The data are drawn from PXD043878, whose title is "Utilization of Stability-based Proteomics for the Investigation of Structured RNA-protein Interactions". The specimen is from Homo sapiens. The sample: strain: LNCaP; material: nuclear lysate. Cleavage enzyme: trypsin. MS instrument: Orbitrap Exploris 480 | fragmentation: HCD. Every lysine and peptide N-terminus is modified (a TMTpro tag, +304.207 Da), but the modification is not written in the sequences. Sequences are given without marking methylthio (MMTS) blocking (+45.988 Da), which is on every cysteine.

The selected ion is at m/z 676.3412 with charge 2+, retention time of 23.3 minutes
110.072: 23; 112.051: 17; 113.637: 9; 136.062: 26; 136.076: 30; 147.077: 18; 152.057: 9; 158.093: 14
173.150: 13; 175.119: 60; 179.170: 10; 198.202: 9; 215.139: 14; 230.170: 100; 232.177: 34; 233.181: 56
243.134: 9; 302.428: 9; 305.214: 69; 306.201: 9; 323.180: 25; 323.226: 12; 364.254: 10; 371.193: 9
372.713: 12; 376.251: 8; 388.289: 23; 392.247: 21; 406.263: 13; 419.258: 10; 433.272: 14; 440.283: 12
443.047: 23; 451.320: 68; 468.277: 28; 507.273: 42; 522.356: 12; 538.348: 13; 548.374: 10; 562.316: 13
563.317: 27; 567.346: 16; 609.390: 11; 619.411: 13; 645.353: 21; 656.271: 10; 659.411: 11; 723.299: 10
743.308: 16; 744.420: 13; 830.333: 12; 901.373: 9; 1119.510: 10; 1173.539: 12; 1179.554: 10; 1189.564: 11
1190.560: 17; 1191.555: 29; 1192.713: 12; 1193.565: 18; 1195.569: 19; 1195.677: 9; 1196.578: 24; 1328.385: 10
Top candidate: SDCSSAK 99%
Molecular formula: C42[13C]14H96N10[15N]4O19S2 | Mass error: -6.7 ppm | Explained intensity: 22% | Bond coverage: 6 of 6 | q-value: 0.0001 | Neutral mass: 1350.668 Da | Specificity: one end was not made by the enzyme
Fragment matches: {"305.214": "whole tag", "451.320": "y1+", "507.273": "b2+", "392.247": "b1+", "743.308": "b4+", "830.333": "b5+", "522.356": "y2+", "609.390": "y3+", "364.254": "a1+", "656.271": "b3+", "901.373": "b6+"}